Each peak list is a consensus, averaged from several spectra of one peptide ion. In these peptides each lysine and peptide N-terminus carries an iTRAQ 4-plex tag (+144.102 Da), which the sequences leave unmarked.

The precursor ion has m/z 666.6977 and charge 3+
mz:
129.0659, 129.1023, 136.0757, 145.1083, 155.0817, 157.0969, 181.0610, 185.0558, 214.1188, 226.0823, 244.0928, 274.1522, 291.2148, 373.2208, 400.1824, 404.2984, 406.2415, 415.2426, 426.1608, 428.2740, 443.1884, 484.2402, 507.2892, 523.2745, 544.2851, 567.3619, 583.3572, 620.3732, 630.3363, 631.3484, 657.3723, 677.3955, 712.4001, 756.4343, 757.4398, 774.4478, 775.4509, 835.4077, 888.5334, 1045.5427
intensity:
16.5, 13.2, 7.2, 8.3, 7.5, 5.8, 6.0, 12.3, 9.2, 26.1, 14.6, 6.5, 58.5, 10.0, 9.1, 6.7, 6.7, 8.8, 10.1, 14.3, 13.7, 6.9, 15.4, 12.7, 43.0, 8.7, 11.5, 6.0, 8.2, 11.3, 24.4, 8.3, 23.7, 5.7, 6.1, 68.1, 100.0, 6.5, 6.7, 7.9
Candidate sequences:
  EVPLELQPLDYEHK (99%)
Modifications: only the fixed ones | Molecular formula: C86[13C]6H144N20[15N]2O27 | Calculated mass: 1997.0713 Da | Bond coverage: 8 of 13 | Stretches of unproven order: P3-L4, L6-Q7, P8-L9, D10-E12
Peak assignments: 136.08: imm Y, 145.11: cleaved tag, 274.15: b1, 291.21: y1, 373.22: b2, 428.27: y2, 523.27: y7²⁺, 583.36: b4, 712.40: b5, 835.41: y5, 1045.54: y7

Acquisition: Sample source (organism): Plasmodium falciparum. The experiment used HCD for fragmentation.